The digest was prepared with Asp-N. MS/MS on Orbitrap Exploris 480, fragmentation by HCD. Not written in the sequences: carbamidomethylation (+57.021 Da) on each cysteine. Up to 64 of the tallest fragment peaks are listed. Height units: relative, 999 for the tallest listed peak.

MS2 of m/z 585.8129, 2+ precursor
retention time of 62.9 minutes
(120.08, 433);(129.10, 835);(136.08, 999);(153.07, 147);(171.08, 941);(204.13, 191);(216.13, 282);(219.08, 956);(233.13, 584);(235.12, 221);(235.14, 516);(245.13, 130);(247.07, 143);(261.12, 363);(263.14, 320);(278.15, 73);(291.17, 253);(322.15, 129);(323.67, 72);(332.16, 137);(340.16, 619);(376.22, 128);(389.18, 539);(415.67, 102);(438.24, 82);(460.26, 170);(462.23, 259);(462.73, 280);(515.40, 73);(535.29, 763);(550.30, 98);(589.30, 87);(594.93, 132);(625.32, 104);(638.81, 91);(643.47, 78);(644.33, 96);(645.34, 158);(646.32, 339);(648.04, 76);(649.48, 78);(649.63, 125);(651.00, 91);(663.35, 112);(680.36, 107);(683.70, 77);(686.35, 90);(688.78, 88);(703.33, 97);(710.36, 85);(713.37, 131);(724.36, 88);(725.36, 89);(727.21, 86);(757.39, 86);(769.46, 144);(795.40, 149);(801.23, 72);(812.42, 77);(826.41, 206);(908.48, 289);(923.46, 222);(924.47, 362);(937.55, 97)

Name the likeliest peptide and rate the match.
YVLASSPIPHS - confident, 99%

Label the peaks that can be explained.
ion	m/z
immonium Y	136.08
a2	235.14
b2-H2O	245.13
b2	263.14
y3-H2O	322.15
y3	340.16
b3	376.22
y5	550.30
y7	724.36
y8	795.40
y9	908.48